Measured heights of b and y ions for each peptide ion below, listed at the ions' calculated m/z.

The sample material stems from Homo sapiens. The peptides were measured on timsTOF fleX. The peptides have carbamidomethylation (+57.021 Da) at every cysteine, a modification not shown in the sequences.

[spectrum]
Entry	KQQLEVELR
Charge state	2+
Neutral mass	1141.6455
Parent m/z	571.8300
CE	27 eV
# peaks
417.246; 72 [y3]
516.314; 100 [y4]
645.357; 79 [y5]
758.441; 35 [y6]
886.499; 57 [y7]
1014.558; 18 [y8]

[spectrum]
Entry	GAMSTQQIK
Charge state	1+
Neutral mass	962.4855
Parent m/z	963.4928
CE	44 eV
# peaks
260.106; 50 [b3]
516.314; 100 [y4]
576.245; 80 [b6]
617.362; 56 [y5]
704.303; 49 [b7]
704.394; 51 [y6]
817.387; 71 [b8]
835.434; 52 [y7]

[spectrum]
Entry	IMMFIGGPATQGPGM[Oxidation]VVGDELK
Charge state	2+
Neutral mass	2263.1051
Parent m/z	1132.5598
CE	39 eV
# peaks
389.239; 16 [y3]
561.288; 36 [y5]
636.325; 78 [b5]
660.356; 63 [y6]
693.346; 72 [b6]
750.368; 100 [b7]
759.425; 87 [y7]
963.482; 96 [y9]
1060.534; 58 [y10]
1117.556; 63 [y11]
1604.763; 13 [b16]

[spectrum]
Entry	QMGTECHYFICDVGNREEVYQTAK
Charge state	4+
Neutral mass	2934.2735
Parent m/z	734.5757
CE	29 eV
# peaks
260.106; 100 [b2]
547.218; 86 [b5]
634.265; 81 [b10^2+]
647.823; 97 [y11^2+]
834.886; 67 [y14^2+]
891.428; 72 [y15^2+]
964.962; 77 [y16^2+]

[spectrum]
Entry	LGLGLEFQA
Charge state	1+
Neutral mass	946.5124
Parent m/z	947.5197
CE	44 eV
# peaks
341.218; 54 [b4]
365.182; 52 [y3]
454.302; 23 [b5]
494.225; 48 [y4]
583.345; 44 [b6]
607.309; 78 [y5]
664.330; 48 [y6]
730.413; 100 [b7]
777.414; 43 [y7]
834.436; 37 [y8]
858.472; 56 [b8]

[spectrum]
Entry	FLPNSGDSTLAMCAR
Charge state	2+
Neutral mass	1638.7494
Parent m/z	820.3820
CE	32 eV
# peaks
406.187; 89 [y3]
537.227; 41 [y4]
559.287; 81 [b5]
608.264; 72 [y5]
616.309; 84 [b6]
721.348; 38 [y6]
731.336; 72 [b7]
818.368; 100 [b8]
822.396; 35 [y7]
909.428; 27 [y8]
1024.455; 92 [y9]
1032.500; 14 [b10]
1081.476; 26 [y10]
1103.537; 26 [b11]
1168.509; 61 [y11]
1282.551; 15 [y12]
1379.604; 81 [y13]

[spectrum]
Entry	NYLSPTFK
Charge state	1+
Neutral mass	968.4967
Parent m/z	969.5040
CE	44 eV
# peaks
294.181; 27 [y2]
478.230; 38 [b4]
492.282; 26 [y4]
575.282; 35 [b5]
579.314; 100 [y5]
692.398; 48 [y6]
823.398; 37 [b7]

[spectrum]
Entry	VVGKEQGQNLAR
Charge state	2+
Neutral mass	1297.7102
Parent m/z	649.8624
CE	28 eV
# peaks
641.362; 100 [b6]
658.363; 36 [y6]
786.422; 35 [y7]
915.464; 37 [y8]
1053.569; 38 [b10]
1100.581; 41 [y10]

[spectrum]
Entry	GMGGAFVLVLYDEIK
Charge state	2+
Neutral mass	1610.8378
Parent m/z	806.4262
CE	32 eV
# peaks
260.197; 100 [y2]
374.149; 57 [b5]
521.218; 62 [b6]
620.286; 76 [b7]
667.330; 41 [y5]
733.370; 54 [b8]
780.414; 39 [y6]
832.439; 26 [b9]
879.482; 37 [y7]
945.523; 60 [b10]
992.566; 48 [y8]
1091.635; 28 [y9]
1238.703; 40 [y10]
1309.740; 46 [y11]
1366.762; 17 [y12]

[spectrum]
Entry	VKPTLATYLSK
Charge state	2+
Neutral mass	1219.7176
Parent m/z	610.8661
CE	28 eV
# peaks
228.171; 42 [b2]
426.271; 26 [b4]
510.292; 39 [y4]
611.340; 12 [y5]
682.377; 26 [y6]
795.461; 24 [y7]
874.503; 23 [b8]
896.509; 10 [y8]
987.587; 30 [b9]
993.562; 100 [y9]
1121.656; 28 [y10]

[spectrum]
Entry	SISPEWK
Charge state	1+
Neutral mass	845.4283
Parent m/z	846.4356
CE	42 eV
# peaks
333.192; 100 [y2]
514.251; 8 [b5]
559.287; 50 [y4]
646.320; 55 [y5]
700.330; 15 [b6]

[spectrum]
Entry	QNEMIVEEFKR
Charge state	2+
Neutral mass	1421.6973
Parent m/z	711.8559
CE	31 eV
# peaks
372.151; 82 [b3]
579.325; 49 [y4]
708.367; 100 [y5]
715.344; 29 [b6]
920.520; 38 [y7]
1051.560; 9 [y8]
1180.603; 68 [y9]

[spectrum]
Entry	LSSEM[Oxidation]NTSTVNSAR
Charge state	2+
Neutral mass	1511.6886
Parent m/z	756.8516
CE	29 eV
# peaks
246.156; 71 [y2]
417.198; 60 [b4]
447.231; 100 [y4]
546.299; 50 [y5]
564.233; 38 [b5]
647.347; 89 [y6]
678.276; 61 [b6]
734.379; 50 [y7]
779.324; 22 [b7]
835.427; 69 [y8]
866.356; 56 [b8]
949.470; 40 [y9]
1066.472; 74 [b10]
1096.505; 21 [y10]
1180.515; 41 [b11]
1225.548; 52 [y11]
1267.547; 36 [b12]
1312.580; 76 [y12]